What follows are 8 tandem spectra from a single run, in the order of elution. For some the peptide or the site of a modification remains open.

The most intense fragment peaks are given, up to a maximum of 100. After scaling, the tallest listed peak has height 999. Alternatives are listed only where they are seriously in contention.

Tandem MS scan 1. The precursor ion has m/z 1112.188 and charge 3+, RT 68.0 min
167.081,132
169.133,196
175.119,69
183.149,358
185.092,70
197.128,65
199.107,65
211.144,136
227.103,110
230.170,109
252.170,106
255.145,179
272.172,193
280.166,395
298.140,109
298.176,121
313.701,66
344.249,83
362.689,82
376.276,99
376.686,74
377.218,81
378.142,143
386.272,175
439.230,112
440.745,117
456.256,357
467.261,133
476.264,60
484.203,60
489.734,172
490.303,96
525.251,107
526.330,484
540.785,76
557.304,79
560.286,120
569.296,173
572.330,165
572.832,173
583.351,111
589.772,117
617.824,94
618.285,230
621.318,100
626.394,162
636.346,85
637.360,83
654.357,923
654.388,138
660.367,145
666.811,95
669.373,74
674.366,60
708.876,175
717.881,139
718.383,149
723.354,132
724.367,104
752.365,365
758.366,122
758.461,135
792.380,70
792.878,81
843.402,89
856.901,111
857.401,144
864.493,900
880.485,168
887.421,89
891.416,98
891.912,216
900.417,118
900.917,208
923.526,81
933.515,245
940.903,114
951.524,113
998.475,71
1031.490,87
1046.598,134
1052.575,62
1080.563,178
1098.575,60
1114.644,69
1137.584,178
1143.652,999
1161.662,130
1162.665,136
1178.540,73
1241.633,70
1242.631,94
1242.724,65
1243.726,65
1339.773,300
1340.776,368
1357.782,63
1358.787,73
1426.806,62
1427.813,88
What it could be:
1) [+229.1629]-RAS[+79.9663]GAPEAEGPLSC[+45.9877]QSPVPIS[+79.9663]PLPTPSPR isolated at M+1, probability 99%
Calculated mass: 3332.5539 Da | Protein's organism: Mus musculus
Peak assignments:
  1143.652 y11-H3PO4
  654.357 y6
  864.493 y8
  526.330 b3-H3PO4
  280.166 int PLS-H2O
  1340.776 y13-H3PO4 13C
  752.365 b5
  183.149 int PL-CO
  456.256 y4
  1339.773 y13-H3PO4
  933.515 y9-H3PO4
  618.285 b10²⁺
  169.133 int PV-CO
  272.172 y2
  255.145 y2-NH3
  1080.563 b9-H3PO4
  1137.584 b10-H3PO4
  386.272 b1
  569.296 b10-H3PO4²⁺
  572.832 y11-H3PO4²⁺ 13C
  489.734 b7²⁺
  880.485 b7-H3PO4
  572.330 y11-H3PO4²⁺
  718.383 b13-H3PO4²⁺ 13C
  378.142 int PIS[+79.9663]
  717.881 b13-H3PO4²⁺
  654.388 b5-H3PO4
  211.144 int PL
  1046.598 y10-H3PO4
  467.261 y9-H3PO4²⁺
  723.354 b12²⁺
  167.081 int SP-H2O
  298.176 int PLS
  440.745 b7-H3PO4²⁺
  589.772 b9²⁺
  951.524 b8-H3PO4
  439.230 y4-NH3
  583.351 b4-H3PO4
  227.103 int PE
  298.140 int APE
  230.170 cleaved tag
  525.251 b8²⁺
  724.367 a5
  621.318 y11²⁺
  666.811 b11²⁺
  1242.631 y11 13C
  617.824 b11-H3PO4²⁺
  1427.813 y14-H3PO4 13C
  1031.490 y9
  636.346 y6-H2O
  792.878 b14-H3PO4²⁺ 13C
  557.304 y5
  540.785 b9-H3PO4²⁺
  376.686 b5²⁺
  1178.540 b9
  185.092 int SP
  1241.633 y11
  792.380 b14-H3PO4²⁺
  175.119 y1
  199.107 int PT
  1243.726 y12-H3PO4 13C
  197.128 int PV
  1242.724 y12-H3PO4
  1426.806 y14-H3PO4
  484.203 int PEAEG
  476.264 b8-H3PO4²⁺
  674.366 b12-H3PO4²⁺

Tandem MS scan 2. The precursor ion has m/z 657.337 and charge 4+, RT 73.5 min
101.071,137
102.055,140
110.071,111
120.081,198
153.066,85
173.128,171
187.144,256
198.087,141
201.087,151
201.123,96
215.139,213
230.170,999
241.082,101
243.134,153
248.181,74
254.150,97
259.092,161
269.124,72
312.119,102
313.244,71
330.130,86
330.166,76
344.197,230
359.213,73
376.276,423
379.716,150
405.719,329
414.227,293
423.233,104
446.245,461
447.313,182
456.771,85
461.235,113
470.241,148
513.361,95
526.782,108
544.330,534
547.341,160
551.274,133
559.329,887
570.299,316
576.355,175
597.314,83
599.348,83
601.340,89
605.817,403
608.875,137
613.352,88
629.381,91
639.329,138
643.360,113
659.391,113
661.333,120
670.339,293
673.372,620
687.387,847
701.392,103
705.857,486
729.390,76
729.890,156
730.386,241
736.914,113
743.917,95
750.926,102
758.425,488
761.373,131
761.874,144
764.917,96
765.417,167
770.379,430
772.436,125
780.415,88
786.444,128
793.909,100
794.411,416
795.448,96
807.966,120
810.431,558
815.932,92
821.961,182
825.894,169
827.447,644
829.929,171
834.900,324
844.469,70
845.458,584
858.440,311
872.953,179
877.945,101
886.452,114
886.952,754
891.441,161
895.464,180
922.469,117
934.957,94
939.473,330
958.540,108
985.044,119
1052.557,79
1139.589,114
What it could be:
1) [+229.1629]-SELQASLEEAEASLEHEE[-18.0106]GK[+229.1629], probability 85%
Calculated mass: 2625.3175 Da | Protein's organism: Mus musculus
Peak assignments:
  230.170 cleaved tag
  559.329 b3
  687.387 b4
  827.447 b6-H2O
  673.372 y4
  845.458 b6
  810.431 y5
  544.330 y3
  758.425 b5
  705.857 y11²⁺
  446.245 b2
  770.379 y12²⁺
  376.276 y1
  605.817 y9²⁺
  939.473 y6
  405.719 y5²⁺
  834.900 y13²⁺
  570.299 y8²⁺
  670.339 y10²⁺
  215.139 int EL-CO
  173.128 int SL-CO
  825.894 y13-H2O²⁺
  259.092 int EE
  891.441 y14²⁺
  243.134 int EL
  201.087 int EA
  470.241 y6²⁺
  761.874 y12-H2O²⁺ 13C
  102.055 Imm-E
  101.071 Imm-Q
  761.373 y12-H2O²⁺
  661.333 y10-H2O²⁺
  1139.589 y8
  461.235 y6-H2O²⁺
  659.391 a4
  110.071 Imm-H
  526.782 y7²⁺
  958.540 b7
  312.119 int EEA-H2O
  241.082 int EE[-18.0106]
  201.123 int SL
  934.957 y15²⁺
  330.130 int EEA
  1052.557 y7
  330.166 int SLE

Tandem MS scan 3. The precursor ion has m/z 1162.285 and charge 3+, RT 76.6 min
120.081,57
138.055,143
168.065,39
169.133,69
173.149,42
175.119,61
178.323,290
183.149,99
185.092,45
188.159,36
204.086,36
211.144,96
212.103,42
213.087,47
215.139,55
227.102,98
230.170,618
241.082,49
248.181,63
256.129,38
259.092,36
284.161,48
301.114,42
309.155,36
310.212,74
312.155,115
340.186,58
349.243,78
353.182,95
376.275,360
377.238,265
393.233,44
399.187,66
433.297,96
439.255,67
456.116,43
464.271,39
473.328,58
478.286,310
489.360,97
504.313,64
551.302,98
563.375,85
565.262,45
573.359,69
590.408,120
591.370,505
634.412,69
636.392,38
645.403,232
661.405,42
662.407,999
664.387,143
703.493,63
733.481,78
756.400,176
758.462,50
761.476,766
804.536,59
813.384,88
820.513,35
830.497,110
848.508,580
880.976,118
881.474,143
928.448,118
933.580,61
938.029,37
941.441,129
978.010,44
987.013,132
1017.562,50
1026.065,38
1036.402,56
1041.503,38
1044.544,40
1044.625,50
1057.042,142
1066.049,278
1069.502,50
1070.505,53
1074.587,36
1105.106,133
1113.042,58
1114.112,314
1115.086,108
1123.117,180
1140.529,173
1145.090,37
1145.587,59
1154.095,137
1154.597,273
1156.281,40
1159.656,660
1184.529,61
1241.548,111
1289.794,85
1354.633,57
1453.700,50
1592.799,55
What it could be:
1) [+229.1629]-FTLAVSPVDPPGTPDY[+79.9663]IDVTRETITLK[+229.1629] isolated at M+1, probability 90%
Calculated mass: 3482.8355 Da | Protein's organism: Mus musculus
Peak assignments:
  662.407 b4
  761.476 b5
  1159.656 b9
  230.170 cleaved tag
  848.508 b6
  591.370 b3
  376.275 y1
  478.286 b2
  1066.049 y16²⁺
  1154.597 y18-NH3²⁺
  377.238 b1
  645.403 y9²⁺
  881.474 y12²⁺ 13C
  1057.042 y16-H2O²⁺
  1154.095 y18-H2O²⁺
  987.013 y14²⁺
  590.408 y3
  880.976 y12²⁺
  312.155 int PVD
  830.497 b6-H2O
  489.360 y2
  353.182 int PPGT
  1289.794 y9
  563.375 a3
  733.481 a5
  349.243 a1
  573.359 b3-H2O
  634.412 a4
  399.187 int SPVD
  703.493 y4
  933.580 y6
  804.536 y5
  120.081 Imm-F
  215.139 int TL
  1044.625 b8
  284.161 int VSP
  213.087 int DP
  565.262 int PPGTPD
  185.092 int SP
  978.010 y14-H2O²⁺
  456.116 int PDY[+79.9663]
  1156.281 precursor-NH3³⁺
  636.392 y9-H2O²⁺
  256.129 int PGT
  820.513 a6

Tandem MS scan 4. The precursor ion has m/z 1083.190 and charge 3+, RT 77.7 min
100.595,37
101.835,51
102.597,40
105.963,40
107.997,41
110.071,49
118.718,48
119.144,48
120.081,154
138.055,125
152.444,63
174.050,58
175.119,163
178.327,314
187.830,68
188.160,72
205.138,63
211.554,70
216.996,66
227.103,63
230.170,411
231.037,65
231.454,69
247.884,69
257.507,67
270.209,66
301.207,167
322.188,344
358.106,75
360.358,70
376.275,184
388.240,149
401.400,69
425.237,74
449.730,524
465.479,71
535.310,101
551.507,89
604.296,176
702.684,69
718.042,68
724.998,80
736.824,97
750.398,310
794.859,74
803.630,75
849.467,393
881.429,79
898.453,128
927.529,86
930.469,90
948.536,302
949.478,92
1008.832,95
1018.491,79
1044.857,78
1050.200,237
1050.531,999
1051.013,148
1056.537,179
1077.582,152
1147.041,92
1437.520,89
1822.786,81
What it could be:
1) [+229.1629]-ASFTNVVET[+79.9663]EFTVTGLVEDQRYEFR isolated at M+1, probability 75%
2) [+229.1629]-ASFTNVVETEFT[+79.9663]VTGLVEDQRYEFR isolated at M+1, probability 5%
3) [+229.1629]-ASFTNVVETEFTVT[+79.9663]GLVEDQRYEFR isolated at M+1, probability 5%
The fragments leave the site open.
Protein's organism: Mus musculus
Peak assignments for the first candidate:
  1050.531 precursor-H3PO4³⁺ 13C
  449.730 y6²⁺
  230.170 cleaved tag
  849.467 b6
  322.188 y2
  750.398 b5
  948.536 b7
  1050.200 precursor-H3PO4³⁺
  301.207 b1
  175.119 y1
  120.081 Imm-F
  1077.582 b8
  388.240 b2
  898.453 y6
  535.310 b3
  930.469 y15²⁺
  881.429 y6-NH3

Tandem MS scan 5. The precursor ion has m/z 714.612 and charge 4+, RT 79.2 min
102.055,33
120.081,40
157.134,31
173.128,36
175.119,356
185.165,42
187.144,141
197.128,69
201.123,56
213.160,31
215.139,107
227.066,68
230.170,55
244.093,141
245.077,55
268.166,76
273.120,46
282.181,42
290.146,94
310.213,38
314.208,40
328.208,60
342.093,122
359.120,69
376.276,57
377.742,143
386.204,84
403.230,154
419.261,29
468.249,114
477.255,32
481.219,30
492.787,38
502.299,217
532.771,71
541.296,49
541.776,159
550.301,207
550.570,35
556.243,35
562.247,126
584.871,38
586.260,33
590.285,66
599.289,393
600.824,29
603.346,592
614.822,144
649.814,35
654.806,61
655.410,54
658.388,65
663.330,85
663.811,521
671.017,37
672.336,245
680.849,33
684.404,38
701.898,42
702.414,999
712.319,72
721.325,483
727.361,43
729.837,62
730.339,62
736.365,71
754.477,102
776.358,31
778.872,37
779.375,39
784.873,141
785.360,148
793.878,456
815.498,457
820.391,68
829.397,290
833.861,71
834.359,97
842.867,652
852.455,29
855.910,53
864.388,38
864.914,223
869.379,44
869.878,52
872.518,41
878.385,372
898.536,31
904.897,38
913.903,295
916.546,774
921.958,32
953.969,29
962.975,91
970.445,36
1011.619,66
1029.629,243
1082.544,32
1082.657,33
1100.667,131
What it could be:
1) [+229.1629]-RLS[+79.9663]SVTEDEDQDAALTIVTVLDR, probability 50%
2) [+229.1629]-RLSS[+79.9663]VTEDEDQDAALTIVTVLDR, probability 50%
The fragments leave the site open.
Protein's organism: Mus musculus
Peak assignments for the first candidate:
  702.414 y6
  916.546 y8
  842.867 b12²⁺
  603.346 y5
  663.811 b9²⁺
  721.325 b10²⁺
  815.498 y7
  793.878 b12-H3PO4²⁺
  599.289 b8²⁺
  878.385 b13²⁺
  175.119 y1
  913.903 b14²⁺
  829.397 b13-H3PO4²⁺
  672.336 b10-H3PO4²⁺
  1029.629 y9
  864.914 b14-H3PO4²⁺
  502.299 y4
  550.301 b8-H3PO4²⁺
  541.776 b7²⁺
  403.230 y3
  785.360 b11²⁺
  614.822 b9-H3PO4²⁺
  377.742 b5-H3PO4²⁺
  187.144 int LT-CO
  244.093 int DQ
  1100.667 y10
  468.249 b6-H2O²⁺
  215.139 int LT
  754.477 b5-H3PO4
  834.359 b12-NH3²⁺
  290.146 y2
  386.204 y3-NH3
  712.319 b10-H2O²⁺
  736.365 b4-NH3
  833.861 b12-H2O²⁺
  532.771 b7-H2O²⁺
  197.128 int LT-H2O
  359.120 int DQD
  227.066 int ED-H2O
  590.285 b8-H2O²⁺
  1011.619 y9-H2O
  654.806 b9-H2O²⁺
  328.208 b4-H3PO4²⁺
  201.123 int VT
  245.077 int ED
  230.170 cleaved tag
  655.410 b4-H3PO4
  869.878 b13-NH3²⁺
  273.120 y2-NH3
  869.379 b13-H2O²⁺
  185.165 int IV-CO
  314.208 int TIV
  684.404 y6-H2O
  492.787 b7-H3PO4²⁺
  904.897 b14-H2O²⁺
  173.128 int VT-CO
  970.445 b15²⁺
  102.055 Imm-E
  1082.657 y10-H2O
  1082.544 b7
  477.255 b6²⁺
  213.160 int IV
  898.536 y8-H2O
  852.455 b5

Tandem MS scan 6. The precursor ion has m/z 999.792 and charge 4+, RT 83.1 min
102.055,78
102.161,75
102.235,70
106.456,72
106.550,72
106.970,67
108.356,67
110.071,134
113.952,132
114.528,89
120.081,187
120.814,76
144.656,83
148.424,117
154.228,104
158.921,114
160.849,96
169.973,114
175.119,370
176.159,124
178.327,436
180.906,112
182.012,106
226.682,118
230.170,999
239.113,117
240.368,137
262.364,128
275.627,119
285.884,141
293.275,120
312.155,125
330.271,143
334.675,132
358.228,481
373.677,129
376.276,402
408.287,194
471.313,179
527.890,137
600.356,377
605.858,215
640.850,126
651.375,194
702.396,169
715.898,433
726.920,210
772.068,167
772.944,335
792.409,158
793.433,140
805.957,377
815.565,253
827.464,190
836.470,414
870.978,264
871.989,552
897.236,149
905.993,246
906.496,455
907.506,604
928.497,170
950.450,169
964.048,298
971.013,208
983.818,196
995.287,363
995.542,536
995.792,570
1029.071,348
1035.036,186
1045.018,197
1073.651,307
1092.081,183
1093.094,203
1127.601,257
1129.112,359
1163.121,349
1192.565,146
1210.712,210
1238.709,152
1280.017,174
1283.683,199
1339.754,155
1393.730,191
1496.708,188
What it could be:
1) [+229.1629]-QIEQEK[+229.1629]SELQAALEEAEASLEHEEGK[+229.1629]ILR isolated at M+1, probability 99%
Calculated mass: 3994.1467 Da | Protein's organism: Mus musculus
Peak assignments:
  230.170 cleaved tag
  907.506 b12²⁺
  995.792 precursor-NH3⁴⁺ 13C2
  871.989 b11²⁺
  995.542 precursor-NH3⁴⁺ 13C
  358.228 b1
  906.496 y14²⁺ 13C
  715.898 b8²⁺
  836.470 b10²⁺
  805.957 y12²⁺
  600.356 b3
  175.119 y1
  995.287 precursor-NH3⁴⁺
  1073.651 y7
  964.048 b13²⁺
  815.565 y5
  905.993 y14²⁺
  605.858 y8²⁺
  726.920 y10²⁺
  1210.712 y8
  1093.094 b15²⁺
  651.375 b7²⁺
  408.287 y5²⁺
  827.464 b10-H2O²⁺
  1035.036 y16²⁺
  471.313 b2
  702.396 int QEK[+229.1629]S
  1339.754 y9
  110.071 Imm-H
  102.055 Imm-E

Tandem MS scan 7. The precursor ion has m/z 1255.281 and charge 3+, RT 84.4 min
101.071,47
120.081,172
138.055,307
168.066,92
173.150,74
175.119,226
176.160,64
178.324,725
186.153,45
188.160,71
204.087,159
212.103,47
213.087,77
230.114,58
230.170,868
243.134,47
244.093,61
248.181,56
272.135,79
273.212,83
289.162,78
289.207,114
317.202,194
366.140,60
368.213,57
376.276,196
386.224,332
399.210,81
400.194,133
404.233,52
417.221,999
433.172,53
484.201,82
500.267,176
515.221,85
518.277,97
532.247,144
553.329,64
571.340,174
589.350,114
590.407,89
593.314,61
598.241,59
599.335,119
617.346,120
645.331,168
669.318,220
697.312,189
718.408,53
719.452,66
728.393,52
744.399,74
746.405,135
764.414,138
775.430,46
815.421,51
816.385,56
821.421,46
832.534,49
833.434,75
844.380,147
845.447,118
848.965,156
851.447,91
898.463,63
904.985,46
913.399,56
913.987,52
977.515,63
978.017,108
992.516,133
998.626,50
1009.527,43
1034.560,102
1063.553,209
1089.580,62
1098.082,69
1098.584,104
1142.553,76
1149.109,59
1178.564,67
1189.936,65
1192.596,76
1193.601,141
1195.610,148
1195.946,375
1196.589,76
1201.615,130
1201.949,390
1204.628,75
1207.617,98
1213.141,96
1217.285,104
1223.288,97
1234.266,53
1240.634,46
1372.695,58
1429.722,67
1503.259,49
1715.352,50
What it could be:
1) [+229.1629]-SS[+79.9663]NVFSM[+15.9949]FDQTQIQEFK[+229.1629]EAFTVIDQNR, probability 98%
Calculated mass: 3762.8006 Da | Protein's organism: Mus musculus
Peak assignments:
  417.221 y3
  230.170 cleaved tag
  386.224 b2-H3PO4
  175.119 y1
  669.318 a4
  1063.553 y9
  317.202 b1
  697.312 b4
  500.267 b3-H3PO4
  120.081 Imm-F
  645.331 y5
  848.965 y12²⁺
  844.380 b5
  532.247 y4
  746.405 b5-H3PO4
  400.194 y3-NH3
  992.516 y8
  599.335 b4-H3PO4
  845.447 y7
  289.207 a1
  978.017 y14²⁺ 13C
  1098.584 y16²⁺ 13C
  515.221 y4-NH3
  484.201 b2
  399.210 y3-H2O
  272.135 y2-NH3
  289.162 y2
  1192.596 y10
  833.434 b6-H3PO4
  744.399 y6
  1098.082 y16²⁺
  977.515 y14²⁺
  1089.580 y16-NH3²⁺
  598.241 b3
  913.399 b6-H2O
  816.385 a5
  101.071 Imm-Q
  775.430 y11²⁺

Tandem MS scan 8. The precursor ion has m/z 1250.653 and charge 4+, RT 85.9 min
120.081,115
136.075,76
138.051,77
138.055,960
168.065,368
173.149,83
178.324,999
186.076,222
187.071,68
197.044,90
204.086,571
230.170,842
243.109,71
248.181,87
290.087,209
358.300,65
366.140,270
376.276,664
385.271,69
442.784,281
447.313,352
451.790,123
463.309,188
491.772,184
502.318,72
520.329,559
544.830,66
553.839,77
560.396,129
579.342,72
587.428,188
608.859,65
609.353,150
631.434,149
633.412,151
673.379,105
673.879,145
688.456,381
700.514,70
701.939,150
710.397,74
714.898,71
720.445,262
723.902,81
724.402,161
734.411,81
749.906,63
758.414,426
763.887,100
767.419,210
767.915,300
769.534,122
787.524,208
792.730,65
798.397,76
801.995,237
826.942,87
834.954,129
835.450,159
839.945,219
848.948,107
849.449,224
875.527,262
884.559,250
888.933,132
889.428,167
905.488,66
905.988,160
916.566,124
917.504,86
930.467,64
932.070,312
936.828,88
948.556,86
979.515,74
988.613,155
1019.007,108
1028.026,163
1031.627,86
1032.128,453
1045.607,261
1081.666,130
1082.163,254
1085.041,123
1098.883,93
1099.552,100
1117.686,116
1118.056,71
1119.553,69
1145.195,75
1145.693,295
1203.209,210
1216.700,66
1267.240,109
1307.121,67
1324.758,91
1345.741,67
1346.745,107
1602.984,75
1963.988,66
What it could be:
1) [+229.1629]-K[+229.1629]LS[+79.9663]DFGQETSYIEDNSNQNGAVSLIFSLK[+229.1629]EEVGALAK[+229.1629] isolated at M+1, probability 99%
Calculated mass: 4997.6086 Da | Protein's organism: Mus musculus
Peak assignments:
  230.170 cleaved tag
  376.276 y1
  1032.128 y15²⁺
  688.456 y5
  447.313 y2
  932.070 y13²⁺
  767.915 b10-H3PO4²⁺ 13C
  1145.693 y18²⁺
  442.784 b4-H3PO4²⁺
  875.527 y12²⁺
  1045.607 y8
  1082.163 y16²⁺ 13C
  884.559 b4-H3PO4
  801.995 y11²⁺
  849.449 b11-H3PO4²⁺ 13C
  767.419 b10-H3PO4²⁺
  787.524 y6
  587.428 b1
  491.772 b4²⁺
  889.428 b11-NH3²⁺
  724.402 b9-H3PO4²⁺ 13C
  905.988 b12-H3PO4²⁺ 13C
  988.613 y14²⁺
  701.939 y9²⁺
  631.434 y4
  673.879 b8-H3PO4²⁺ 13C
  888.933 b11-H2O²⁺
  1081.666 y16²⁺
  560.396 y3
  916.566 y7
  769.534 b3-H3PO4
  120.081 Imm-F
  1019.007 b13²⁺
  848.948 b11-H3PO4²⁺
  1346.745 b8-H3PO4 13C
  673.379 b8-H3PO4²⁺
  763.887 b9-H2O²⁺
  1031.627 b5-H3PO4
  723.902 b9-H3PO4²⁺
  136.075 Imm-Y
  1602.984 y11
  243.109 int NGA
  700.514 b2
  385.271 b3-H3PO4²⁺
  1345.741 b8-H3PO4
  905.488 b12-H3PO4²⁺
  544.830 b6-H3PO4²⁺
  1216.700 b7-H3PO4
  608.859 b7-H3PO4²⁺

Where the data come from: The sample was prepared from Mus musculus. Sample conditions: strain: C57BL/6J; material: quadriceps muscle; extract: TiO2 phosphopeptide enrichment (acetyl-lysine flow-through); sex: male; mixed groups: young, aged, aged + Corylin, pooled reference. Digestion protease: trypsin. The experiment used Orbitrap Fusion Lumos as its mass spectrometer.